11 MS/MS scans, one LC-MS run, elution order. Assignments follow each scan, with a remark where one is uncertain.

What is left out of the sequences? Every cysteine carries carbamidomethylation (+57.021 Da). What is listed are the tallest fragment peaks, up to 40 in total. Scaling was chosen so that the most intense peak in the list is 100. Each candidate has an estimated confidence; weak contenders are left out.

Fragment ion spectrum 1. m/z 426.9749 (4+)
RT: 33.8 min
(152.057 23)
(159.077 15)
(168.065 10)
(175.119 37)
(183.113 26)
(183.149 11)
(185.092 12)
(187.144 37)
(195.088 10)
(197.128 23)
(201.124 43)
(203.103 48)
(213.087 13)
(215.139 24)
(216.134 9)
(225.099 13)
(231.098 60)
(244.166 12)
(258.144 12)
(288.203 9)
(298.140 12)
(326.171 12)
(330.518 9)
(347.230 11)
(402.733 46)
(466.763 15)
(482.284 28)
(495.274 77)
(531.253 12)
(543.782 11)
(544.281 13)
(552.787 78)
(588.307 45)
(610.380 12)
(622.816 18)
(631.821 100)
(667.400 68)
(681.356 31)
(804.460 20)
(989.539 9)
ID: ITEVSADGGAHGKGHIR
Est. probability: 0.99
Labelled peaks:
631.82	y13++
552.79	y11++
495.27	y10++
667.40	y6
231.10	int(TE)
203.10	int(TE-CO)
402.73	y7++
588.31	y12++
175.12	y1
187.14	a2
681.36	y14++
482.28	y4
215.14	b2
197.13	b2-H2O
804.46	y7
622.82	y13-H2O++
159.08	int(SA)
466.76	y9++
544.28	y11-H2O++ M+1
213.09	int(TE-H2O)
610.38	y5
326.17	b3-H2O
258.14	int(VSA)
543.78	y11-H2O++
195.09	int(HG)
288.20	y2
330.52	y10+++
989.54	y10

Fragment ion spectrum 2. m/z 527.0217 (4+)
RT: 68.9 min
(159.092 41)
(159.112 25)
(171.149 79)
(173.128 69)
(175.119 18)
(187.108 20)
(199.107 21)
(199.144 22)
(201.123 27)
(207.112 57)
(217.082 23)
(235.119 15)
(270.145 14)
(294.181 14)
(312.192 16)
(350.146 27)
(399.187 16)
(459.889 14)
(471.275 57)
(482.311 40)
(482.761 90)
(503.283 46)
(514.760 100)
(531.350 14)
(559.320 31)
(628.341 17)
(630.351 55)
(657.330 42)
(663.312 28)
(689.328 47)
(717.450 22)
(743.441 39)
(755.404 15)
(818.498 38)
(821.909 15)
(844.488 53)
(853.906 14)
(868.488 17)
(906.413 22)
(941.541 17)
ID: VVSISELPHDPQPRPM[+15.9949]MR
Est. probability: 0.45
Next best: VVSISELPHDPQPRPMM[+15.9949]R - 0.40
Same sequence; the site is what is uncertain.
Labelled peaks (first sequence):
514.76	y8++
482.76	y8-CH4SO++
171.15	a2
689.33	y11++
657.33	y11-CH4SO++
350.15	int(PHD)
199.14	b2
175.12	y1
821.91	y14-CH4SO++
459.89	y11+++
853.91	y14++
Probably mixed in: IPTIATSVPR [z=2] - b3 312.19, y5 559.32, y7 743.44, y8 844.49, y9 941.54

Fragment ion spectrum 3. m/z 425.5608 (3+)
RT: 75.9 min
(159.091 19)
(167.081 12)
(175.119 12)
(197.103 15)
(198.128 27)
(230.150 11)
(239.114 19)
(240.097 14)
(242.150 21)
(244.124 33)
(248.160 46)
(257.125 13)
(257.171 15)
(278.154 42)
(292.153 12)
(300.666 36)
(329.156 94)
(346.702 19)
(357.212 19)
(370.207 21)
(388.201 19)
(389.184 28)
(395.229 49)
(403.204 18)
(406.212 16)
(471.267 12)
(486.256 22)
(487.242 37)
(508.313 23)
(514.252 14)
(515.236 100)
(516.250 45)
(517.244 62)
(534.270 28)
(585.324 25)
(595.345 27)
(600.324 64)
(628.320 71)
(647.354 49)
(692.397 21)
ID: GRDWIIQQMK
Est. probability: 0.99
Labelled peaks:
515.24	b4
329.16	b3
628.32	b5
600.32	y9-H2O++
517.24	y4-NH3
647.35	y5
278.15	y2
487.24	a4
534.27	y4
389.18	y3-NH3
370.21	int(IQQ)
242.15	int(IQ)
159.09	imm W
388.20	y3-H2O
406.21	y3
197.10	b2-NH3
257.13	int(QQ)
Probably mixed in: VKELDPSIFTK [z=3] - y2 248.16, b3 357.21, y3 395.23, y4 508.31, b5 585.32, y5 595.35, y6 692.40

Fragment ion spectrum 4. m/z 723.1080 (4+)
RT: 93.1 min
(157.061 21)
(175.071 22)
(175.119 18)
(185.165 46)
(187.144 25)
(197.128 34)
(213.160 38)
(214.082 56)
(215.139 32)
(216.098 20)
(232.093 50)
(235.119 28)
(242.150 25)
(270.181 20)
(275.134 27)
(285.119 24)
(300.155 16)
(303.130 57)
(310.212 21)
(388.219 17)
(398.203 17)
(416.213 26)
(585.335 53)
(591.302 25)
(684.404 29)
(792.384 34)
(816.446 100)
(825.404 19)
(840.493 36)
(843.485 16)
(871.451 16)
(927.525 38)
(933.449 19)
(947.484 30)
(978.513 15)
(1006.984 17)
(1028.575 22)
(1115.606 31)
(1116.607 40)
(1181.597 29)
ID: SSGALVGLYQDGKTEMAPHMPTSEAALK
Est. probability: 0.90
Labelled peaks:
816.45	y8
303.13	b4
214.08	b3-H2O
232.09	b3
185.17	int(LV-CO)
213.16	int(LV)
792.38	y22+++
947.48	y9
1181.60	y11
235.12	int(PH)
275.13	a4
416.21	b5
591.30	y11++
242.15	int(GAL)
285.12	b4-H2O
175.07	b2
157.06	b2-H2O
216.10	int(SGA)
270.18	int(LVG)
825.40	y23+++
388.22	a5
398.20	b5-H2O

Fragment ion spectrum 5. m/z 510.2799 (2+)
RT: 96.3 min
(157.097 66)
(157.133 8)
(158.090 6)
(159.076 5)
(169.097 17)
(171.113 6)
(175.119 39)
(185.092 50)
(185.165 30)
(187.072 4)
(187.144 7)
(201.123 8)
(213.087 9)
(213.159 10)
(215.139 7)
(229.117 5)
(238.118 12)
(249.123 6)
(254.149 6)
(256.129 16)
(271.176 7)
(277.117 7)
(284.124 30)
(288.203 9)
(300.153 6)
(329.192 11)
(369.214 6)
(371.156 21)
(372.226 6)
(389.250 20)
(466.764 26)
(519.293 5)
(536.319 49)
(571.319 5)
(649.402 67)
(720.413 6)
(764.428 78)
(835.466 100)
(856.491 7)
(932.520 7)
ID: SPADLFTLR
Est. probability: 0.99
Labelled peaks:
835.47	y7
764.43	y6
649.40	y5
157.10	a2
185.09	b2
536.32	y4
175.12	y1
284.12	int(PAD)
466.76	y8++
371.16	b4
389.25	y3
169.10	int(PA)
256.13	b3
238.12	b3-H2O
288.20	y2
201.12	int(DL-CO)
271.18	y2-NH3
187.14	int(TL-CO)
215.14	int(TL)
932.52	y8
158.09	y1-NH3
249.12	int(FT)
372.23	y3-NH3
300.15	int(ADL)
159.08	int(AD-CO)
519.29	y4-NH3
229.12	int(DL)
187.07	int(AD)

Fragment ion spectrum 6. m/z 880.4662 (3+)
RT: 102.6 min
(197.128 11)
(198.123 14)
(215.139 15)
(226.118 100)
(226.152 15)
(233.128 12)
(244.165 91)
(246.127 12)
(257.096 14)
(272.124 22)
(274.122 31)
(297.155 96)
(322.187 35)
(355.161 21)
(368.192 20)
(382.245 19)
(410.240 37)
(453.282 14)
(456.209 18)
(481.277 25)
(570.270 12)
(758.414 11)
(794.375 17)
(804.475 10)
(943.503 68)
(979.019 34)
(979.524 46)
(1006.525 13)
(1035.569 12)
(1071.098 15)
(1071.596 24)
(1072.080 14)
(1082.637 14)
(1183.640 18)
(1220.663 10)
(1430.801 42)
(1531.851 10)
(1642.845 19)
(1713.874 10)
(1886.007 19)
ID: LCPQAIAPQETPLTLSDRFASVPK
Est. probability: 0.90
Labelled peaks:
297.16	int(PQA)
244.17	y2
943.50	y17++
979.52	y18++ M+1
1430.80	y13
410.24	int(PQAI)
979.02	y18++
274.12	b2
481.28	int(PQAIA)
355.16	int(PQE)
1886.01	y17
1183.64	y22++
456.21	int(PQET)
1006.53	y9
246.13	a2
1035.57	y19++
570.27	b5
1531.85	y14
804.48	y7
1220.66	y11

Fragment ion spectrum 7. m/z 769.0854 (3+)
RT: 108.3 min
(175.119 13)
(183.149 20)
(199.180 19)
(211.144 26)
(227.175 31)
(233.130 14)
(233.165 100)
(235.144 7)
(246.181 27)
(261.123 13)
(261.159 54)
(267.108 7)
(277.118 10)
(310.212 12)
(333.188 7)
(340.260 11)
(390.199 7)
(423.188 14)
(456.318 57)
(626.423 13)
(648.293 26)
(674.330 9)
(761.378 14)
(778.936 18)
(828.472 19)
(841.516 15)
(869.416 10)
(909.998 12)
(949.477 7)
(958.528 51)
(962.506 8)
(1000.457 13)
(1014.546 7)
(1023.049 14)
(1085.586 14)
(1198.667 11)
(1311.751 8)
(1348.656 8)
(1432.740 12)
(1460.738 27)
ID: LFEPYVTTRDEGTGLGLPIVK
Est. probability: 0.90
Labelled peaks:
233.17	a2
456.32	y4
261.16	b2
958.53	y18++
246.18	y2
211.14	int(LP)
183.15	int(LP-CO)
828.47	y16++
778.94	y15++
1023.05	y19++
233.13	int(PY-CO)
261.12	int(PY)
626.42	y6
910.00	y17++
310.21	int(PIV)
1198.67	y12
277.12	int(FE)
390.20	b3

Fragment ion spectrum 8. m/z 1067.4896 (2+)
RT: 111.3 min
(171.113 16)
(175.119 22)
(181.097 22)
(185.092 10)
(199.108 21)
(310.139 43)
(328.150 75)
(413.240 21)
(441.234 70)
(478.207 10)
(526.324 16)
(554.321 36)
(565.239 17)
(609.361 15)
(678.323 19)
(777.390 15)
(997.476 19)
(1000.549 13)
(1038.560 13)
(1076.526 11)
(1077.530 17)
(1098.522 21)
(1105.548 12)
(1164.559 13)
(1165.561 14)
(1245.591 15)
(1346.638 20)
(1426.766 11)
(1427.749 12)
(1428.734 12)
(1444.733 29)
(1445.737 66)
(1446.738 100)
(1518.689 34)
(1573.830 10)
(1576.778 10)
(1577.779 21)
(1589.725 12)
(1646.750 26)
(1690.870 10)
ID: AVDTTGAGDTFTGYVLSGMDR
Est. probability: 0.99
Labelled peaks:
1518.69	y14
1646.75	y16
175.12	y1
1098.52	y10
1346.64	y12
678.32	y6
997.48	y9
565.24	y5
171.11	b2
777.39	y7
1245.59	y11
1589.73	y15
478.21	y4

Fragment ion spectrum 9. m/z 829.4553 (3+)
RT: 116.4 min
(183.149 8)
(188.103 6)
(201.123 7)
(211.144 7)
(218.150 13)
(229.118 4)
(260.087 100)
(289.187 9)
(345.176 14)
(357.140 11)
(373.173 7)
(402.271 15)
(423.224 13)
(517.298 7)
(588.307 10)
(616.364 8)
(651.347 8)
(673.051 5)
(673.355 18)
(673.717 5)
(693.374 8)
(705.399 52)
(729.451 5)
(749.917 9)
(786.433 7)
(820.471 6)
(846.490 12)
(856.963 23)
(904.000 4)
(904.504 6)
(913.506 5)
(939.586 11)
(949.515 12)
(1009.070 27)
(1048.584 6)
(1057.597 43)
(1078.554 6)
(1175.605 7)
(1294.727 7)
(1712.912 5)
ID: SGDLPPIDQRIPEEPLIVDLAAK
Est. probability: 0.99
Labelled peaks:
260.09	b3
1057.60	y19++
1009.07	y18++
402.27	y4
345.18	a4
218.15	y2
423.22	int(DLPP)
846.49	y15++
939.59	y9
588.31	b11-NH3++
289.19	y3
183.15	int(LP-CO)
616.36	y6
201.12	y2-NH3
517.30	y5
1175.61	b11-NH3
211.14	int(LP)
373.17	b4
1294.73	y12
1048.58	y19-H2O++
904.50	y16++ M+1
729.45	y7
904.00	y16++
229.12	int(DL)

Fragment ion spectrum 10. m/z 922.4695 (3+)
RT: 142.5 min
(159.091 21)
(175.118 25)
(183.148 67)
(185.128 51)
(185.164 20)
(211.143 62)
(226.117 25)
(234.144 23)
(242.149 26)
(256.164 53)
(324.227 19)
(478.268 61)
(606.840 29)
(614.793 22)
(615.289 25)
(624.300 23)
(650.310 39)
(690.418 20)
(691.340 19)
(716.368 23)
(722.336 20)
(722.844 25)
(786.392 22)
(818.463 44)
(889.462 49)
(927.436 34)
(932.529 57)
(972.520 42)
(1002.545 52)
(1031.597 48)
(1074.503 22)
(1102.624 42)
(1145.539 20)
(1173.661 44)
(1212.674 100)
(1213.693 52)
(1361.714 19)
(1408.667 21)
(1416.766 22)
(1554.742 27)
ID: IAALEGGEDAFATASGMAAVNGALVSMLK
Est. probability: 0.90
Labelled peaks:
478.27	y4
932.53	y9
256.16	b3
185.13	b2
1031.60	y10
1173.66	y12
1102.62	y11
927.44	b10
242.15	int(AAV)
716.37	y15-NH3++
1074.50	b11
690.42	y6
1145.54	b12
1361.71	y14
Probably mixed in: WKGDIESFAGTSAGFPIIADEGLAVSK [z=3] - y2 234.14, y9 889.46, y10 1002.55, y12 1212.67, y14 1416.77

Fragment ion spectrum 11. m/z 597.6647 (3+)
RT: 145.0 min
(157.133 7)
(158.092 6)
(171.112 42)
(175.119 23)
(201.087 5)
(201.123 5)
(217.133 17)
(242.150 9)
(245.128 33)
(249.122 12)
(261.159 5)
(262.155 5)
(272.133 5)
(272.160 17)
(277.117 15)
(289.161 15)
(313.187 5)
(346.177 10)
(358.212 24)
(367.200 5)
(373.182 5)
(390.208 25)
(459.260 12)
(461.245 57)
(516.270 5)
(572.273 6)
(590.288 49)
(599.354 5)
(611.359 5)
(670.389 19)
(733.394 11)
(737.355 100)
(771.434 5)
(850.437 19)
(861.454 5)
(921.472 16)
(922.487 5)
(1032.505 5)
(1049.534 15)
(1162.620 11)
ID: AVTPFLLQAIFEATGGR
Est. probability: 0.99
Labelled peaks:
737.36	y7
461.25	y5
590.29	y6
171.11	b2
245.13	int(PF)
390.21	y4
358.21	int(PFL)
175.12	y1
850.44	y8
670.39	int(PFLLQA)
217.13	int(PF-CO)
272.16	b3
921.47	y9
289.16	y3
277.12	int(FE)
1049.53	y10
249.12	int(FE-CO)
459.26	int(TPFL)
1162.62	y11
346.18	int(TPF)
242.15	int(LQ)
158.09	y1-NH3
572.27	y6-H2O
201.12	int(VT)
272.13	y3-NH3
599.35	int(PFLLQ)
201.09	int(EA)
313.19	int(LQA)
373.18	y4-NH3
1032.51	y10-NH3
611.36	b6-H2O
516.27	y10-H2O++
261.16	int(FL)

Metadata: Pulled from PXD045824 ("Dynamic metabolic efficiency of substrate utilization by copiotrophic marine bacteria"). Species listed for the study: Alteromonas macleodii and Ruegeria pomeroyi DSS-3. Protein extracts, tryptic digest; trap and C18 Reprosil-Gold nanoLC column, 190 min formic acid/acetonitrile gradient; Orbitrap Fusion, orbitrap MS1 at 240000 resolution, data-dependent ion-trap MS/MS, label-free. Conditions of this sample: strain: DSS-3; material: cells; medium: glucose + acetate. The peptides result from digestion with trypsin. The experiment used Orbitrap Fusion as its mass spectrometer.